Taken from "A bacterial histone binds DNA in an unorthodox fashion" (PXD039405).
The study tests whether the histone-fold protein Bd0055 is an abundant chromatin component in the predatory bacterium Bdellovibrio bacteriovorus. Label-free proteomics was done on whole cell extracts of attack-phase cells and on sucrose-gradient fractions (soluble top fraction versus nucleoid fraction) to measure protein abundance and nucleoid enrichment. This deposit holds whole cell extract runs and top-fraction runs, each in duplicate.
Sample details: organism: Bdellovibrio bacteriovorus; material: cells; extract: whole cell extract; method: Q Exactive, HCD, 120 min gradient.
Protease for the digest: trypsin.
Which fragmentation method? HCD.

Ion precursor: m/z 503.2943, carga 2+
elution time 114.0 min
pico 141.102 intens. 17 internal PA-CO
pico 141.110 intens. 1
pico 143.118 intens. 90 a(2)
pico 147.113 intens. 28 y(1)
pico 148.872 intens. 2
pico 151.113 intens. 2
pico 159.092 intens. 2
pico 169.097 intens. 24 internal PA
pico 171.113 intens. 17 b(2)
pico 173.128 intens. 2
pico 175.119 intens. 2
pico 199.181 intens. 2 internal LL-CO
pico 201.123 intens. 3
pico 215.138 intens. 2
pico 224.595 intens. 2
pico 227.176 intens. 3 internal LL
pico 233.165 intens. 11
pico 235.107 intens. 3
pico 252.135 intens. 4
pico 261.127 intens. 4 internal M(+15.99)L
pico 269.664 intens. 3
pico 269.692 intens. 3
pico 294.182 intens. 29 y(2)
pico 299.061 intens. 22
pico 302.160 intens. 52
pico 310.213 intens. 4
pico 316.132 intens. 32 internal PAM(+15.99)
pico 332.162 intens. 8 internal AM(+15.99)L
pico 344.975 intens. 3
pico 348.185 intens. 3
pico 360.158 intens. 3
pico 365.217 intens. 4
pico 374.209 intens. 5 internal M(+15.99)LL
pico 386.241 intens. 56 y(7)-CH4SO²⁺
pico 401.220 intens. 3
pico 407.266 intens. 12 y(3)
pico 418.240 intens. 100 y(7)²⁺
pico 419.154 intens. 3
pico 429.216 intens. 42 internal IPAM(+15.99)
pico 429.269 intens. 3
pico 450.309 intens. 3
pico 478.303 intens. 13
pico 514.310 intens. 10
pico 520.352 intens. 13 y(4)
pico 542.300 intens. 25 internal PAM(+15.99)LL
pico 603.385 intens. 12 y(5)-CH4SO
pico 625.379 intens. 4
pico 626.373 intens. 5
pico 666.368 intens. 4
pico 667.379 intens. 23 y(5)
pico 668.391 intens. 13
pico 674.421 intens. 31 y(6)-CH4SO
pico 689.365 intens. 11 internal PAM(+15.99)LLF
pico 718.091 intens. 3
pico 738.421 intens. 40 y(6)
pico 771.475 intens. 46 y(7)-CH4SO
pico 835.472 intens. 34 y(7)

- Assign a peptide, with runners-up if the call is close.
  GIPAM(+15.99)LLFK (99%)

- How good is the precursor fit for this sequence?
  Theory gives m/z 503.2937; the error is then +1.2 ppm.

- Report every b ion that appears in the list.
  b2.

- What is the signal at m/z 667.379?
  m/z 667.379: y(5), the last 5 residues (MLLFK), charge 1+.

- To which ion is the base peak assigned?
  m/z 418.240 is y(7)²⁺: the last 7 residues (PAMLLFK), charge 2+.